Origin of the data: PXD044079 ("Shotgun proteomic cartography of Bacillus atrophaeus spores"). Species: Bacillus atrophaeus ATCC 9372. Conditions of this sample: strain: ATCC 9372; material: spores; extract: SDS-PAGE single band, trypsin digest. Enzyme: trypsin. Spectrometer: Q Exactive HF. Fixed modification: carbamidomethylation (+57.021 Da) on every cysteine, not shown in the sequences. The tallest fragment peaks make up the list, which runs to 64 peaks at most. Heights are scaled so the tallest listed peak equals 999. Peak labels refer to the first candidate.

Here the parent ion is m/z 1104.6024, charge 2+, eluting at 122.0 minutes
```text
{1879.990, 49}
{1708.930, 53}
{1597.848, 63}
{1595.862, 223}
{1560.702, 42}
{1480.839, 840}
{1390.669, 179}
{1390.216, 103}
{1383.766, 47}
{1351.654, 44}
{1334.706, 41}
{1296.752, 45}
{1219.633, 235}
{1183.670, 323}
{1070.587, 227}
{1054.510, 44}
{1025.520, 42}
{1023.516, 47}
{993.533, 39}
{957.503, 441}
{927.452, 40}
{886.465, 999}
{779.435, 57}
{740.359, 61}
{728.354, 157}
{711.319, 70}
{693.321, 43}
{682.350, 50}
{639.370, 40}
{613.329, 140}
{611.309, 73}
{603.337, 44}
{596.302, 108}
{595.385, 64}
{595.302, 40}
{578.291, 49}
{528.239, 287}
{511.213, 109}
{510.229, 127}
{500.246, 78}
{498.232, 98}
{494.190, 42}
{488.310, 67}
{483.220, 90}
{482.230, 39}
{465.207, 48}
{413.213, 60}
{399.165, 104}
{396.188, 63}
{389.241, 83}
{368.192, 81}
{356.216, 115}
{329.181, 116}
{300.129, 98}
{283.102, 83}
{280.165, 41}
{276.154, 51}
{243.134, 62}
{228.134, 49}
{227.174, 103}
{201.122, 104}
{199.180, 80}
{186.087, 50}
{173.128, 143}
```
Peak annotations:
* 276.154 = y2 +EK
* 389.241 = y3 +I
* 488.310 = y4 +V
* 603.337 = y5 +D
* 886.465 = y7 +PW
* 957.503 = y8 +A
* 1070.587 = y9 +L
* 1183.670 = y10 +L
* 1296.752 = y11 +I
* 1480.839 = y13 +PS
* 1595.862 = y14 +D
* 1708.930 = y15 +L
* 1879.990 = y17 +GN
* 201.122 = b2 +TV
* 329.181 = b3 +Q
* 500.246 = b5 +GN
* 613.329 = b6 +L
* 728.354 = b7 +D
* 1025.520 = b10 +PSI
* 368.192 = b4-H2O
* 482.230 = b5-H2O
* 483.220 = b5-NH3
* 596.302 = b6-NH3
* 711.319 = b7-NH3
* 173.128 = a2
* 186.087 = QG internal
* 199.180 = IL-CO internal
* 227.174 = IL internal
* 228.134 = VQ internal
* 243.134 = IE internal
* 300.129 = QGN internal
* 399.165 = PWD internal
* 413.213 = QGNL internal
* 498.232 = PWDV internal
* 740.359 = PWDVIE internal
Possible peptides:
1. TVQGNLDPSILLAPWDVIEK [very strong, 99%]
Molecular formula: C101H162N24O31; Monoisotopic mass: 2207.1838 Da; Precursor error: +2.9 ppm; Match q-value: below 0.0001; Protein match: Uroporphyrinogen decarboxylase (hemE, A0ABM5LUQ1); Stretches of unproven order: T1-V2, G4-N5, P8-S9, P14-W15, E19-K20